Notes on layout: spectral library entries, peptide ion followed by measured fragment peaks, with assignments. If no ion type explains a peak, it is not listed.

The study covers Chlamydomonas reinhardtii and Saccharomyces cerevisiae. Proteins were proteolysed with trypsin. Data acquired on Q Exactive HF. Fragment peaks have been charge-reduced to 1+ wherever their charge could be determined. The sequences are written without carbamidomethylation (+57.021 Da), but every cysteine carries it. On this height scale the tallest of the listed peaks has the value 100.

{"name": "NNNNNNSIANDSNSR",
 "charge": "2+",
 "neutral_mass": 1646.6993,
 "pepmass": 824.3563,
 "mz": [175.119, 212.068, 229.094, 326.110, 343.137, 463.227, 578.247, 692.292, 746.303, 763.333, 876.416, 963.444, 1077.491, 1191.540],
 "intensity": [15, 7, 26, 9, 9, 23, 13, 30, 11, 100, 25, 38, 18, 13],
 "assignment": ["y1", "b2-NH3", "b2", "b3-NH3", "b3", "y4", "y5", "y6", "y7-NH3", "y7", "y8", "y9", "y10", "y11"]}
Probability correct: 0.99

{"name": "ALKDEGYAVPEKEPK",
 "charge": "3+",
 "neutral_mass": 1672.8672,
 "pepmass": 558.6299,
 "mz": [129.102, 130.087, 136.076, 147.113, 157.134, 185.129, 226.156, 244.166, 355.199, 484.241, 501.305, 630.348, 727.399, 777.377, 848.415],
 "intensity": [58, 10, 17, 21, 9, 6, 6, 24, 16, 37, 6, 6, 100, 16, 22],
 "assignment": ["y1-H2O", "y1-NH3", "immonium Y", "y1", "a2", "b2", "y2-H2O", "y2", "y3-H2O", "internal PEKE", "y4", "y5", "y6", "b7", "b8"]}
Probability correct: 0.99

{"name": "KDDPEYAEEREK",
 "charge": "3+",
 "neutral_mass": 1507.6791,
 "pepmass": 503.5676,
 "mz": [112.087, 129.103, 130.087, 136.076, 147.113, 226.120, 227.102, 244.129, 342.132, 359.155, 456.211, 462.724, 561.299, 568.229, 585.251, 633.292, 672.335, 690.342, 690.798, 748.318, 761.379, 924.441, 1150.539],
 "intensity": [6, 95, 17, 100, 24, 7, 29, 10, 14, 21, 9, 8, 26, 15, 51, 13, 9, 76, 9, 13, 56, 39, 49],
 "assignment": ["immonium R-NH3", "y1-H2O", "y1-NH3", "immonium Y", "y1", "b2-H2O", "b2-NH3", "b2", "b3-NH3", "b3", "b4", "y7(2+)", "y4", "b5-NH3", "b5", "y10(2+)", "y5-H2O", "y5", "y11(2+)", "b6", "y6", "y7", "y9"]}
Probability correct: 0.99